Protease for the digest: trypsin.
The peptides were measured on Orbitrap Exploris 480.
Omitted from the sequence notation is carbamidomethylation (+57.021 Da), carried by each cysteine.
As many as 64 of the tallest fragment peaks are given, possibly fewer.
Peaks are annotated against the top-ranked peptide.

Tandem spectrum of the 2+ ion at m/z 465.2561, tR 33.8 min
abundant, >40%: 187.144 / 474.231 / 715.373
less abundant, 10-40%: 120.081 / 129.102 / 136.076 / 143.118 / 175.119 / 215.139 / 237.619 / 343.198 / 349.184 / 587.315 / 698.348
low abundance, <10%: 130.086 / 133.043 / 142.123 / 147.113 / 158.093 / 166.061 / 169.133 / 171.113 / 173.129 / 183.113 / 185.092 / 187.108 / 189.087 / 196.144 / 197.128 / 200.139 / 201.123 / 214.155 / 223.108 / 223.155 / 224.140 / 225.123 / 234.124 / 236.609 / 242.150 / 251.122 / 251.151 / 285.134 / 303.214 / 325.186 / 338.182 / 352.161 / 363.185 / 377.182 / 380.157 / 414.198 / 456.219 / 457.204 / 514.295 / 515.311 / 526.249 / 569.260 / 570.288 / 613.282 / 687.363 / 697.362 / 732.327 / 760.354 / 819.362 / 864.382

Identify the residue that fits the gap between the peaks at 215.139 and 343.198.
A difference of 128.059 is observed; it matches glutamine (Q), residue mass 128.059.

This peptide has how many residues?
Number of residues: 8.

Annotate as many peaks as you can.
y1 +R 175.119, y3 +SD 377.182, y4 +P 474.231, y4^2+ 237.619, y5 +L 587.315, y6 +Q 715.373, b2 +TI 215.139, b3 +Q 343.198, y1-NH3 158.093, y4-H2O 456.219, y4-NH3 457.204, y5-NH3 570.288, y6-H2O 697.362, y6-NH3 698.348, y6-H2O^2+ 349.184, b2-H2O 197.128, b3-H2O 325.186, a2 187.144, int. PS 185.092, int. IQ-CO 214.155, int. IQ 242.150

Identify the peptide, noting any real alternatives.
1. TIQLPSDR - 99%

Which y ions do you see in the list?
y1, y3, y4, y5 and y6.

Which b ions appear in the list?
b2 and b3.

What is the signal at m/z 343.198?
The signal at m/z 343.198 corresponds to b3, namely the first 3 residues (TIQ), charge 1+.